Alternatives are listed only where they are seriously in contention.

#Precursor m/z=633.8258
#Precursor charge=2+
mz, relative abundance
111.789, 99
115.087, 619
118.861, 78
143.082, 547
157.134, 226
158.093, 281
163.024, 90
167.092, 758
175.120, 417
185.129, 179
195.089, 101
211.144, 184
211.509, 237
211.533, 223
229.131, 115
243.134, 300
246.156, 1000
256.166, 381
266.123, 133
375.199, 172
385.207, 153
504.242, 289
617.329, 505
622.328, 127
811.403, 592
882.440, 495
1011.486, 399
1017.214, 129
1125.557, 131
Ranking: {"AALEAH[Carbamidomethyl]LEEAR": "90%"}
Modified residues: carbamidomethylation on H6
Calculated monoisotopic mass: 1265.6364 Da
Mass error: +0.5 ppm
Backbone bonds with an ion: 9 of 10
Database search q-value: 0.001
Peak labels: 115.087 (a2+) | 143.082 (b2+) | 157.134 (int AL-CO) | 158.093 (y1-NH3+) | 175.120 (y1+) | 185.129 (int AL) | 229.131 (y2-NH3+) | 243.134 (int LE) | 246.156 (y2+) | 256.166 (b3+) | 266.123 (int AH[Carbamidomethyl]) | 375.199 (y3+) | 385.207 (b4+) | 504.242 (y4+) | 617.329 (y5+) | 811.403 (y6+) | 882.440 (y7+) | 1011.486 (y8+)

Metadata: Species sampled: Cupriavidus necator H16. The sample: strain: Re2058/pCB113 (derived from H16); material: promoter pull-down eluate from crude protein extract; medium: mineral salts medium with canola oil and urea; treatment: promoter DNA pull-down. Enzymatic digestion was performed using trypsin. The measurements were made on Q Exactive HF. Multiply charged fragments may be listed at their singly charged m/z, since the data were charge-deconvoluted.